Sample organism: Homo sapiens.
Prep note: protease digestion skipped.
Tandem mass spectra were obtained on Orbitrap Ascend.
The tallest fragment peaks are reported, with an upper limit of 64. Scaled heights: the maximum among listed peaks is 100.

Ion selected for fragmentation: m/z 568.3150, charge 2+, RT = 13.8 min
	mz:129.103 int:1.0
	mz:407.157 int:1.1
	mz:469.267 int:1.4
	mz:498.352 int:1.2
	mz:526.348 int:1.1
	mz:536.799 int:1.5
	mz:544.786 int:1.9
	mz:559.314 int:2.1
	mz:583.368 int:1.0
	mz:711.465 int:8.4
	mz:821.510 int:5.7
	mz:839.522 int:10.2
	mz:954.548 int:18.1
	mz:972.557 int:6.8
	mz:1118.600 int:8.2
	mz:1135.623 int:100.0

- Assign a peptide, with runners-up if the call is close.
  RKQIGKQDY 99%

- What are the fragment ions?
  1135.623 p; 954.548 b8; 839.522 b7; 711.465 b6; 821.510 b7-H2O; 559.314 p-H2O++; 469.267 b8-NH3++; 498.352 a4; 407.157 y3-H2O; 526.348 b4; 583.368 b5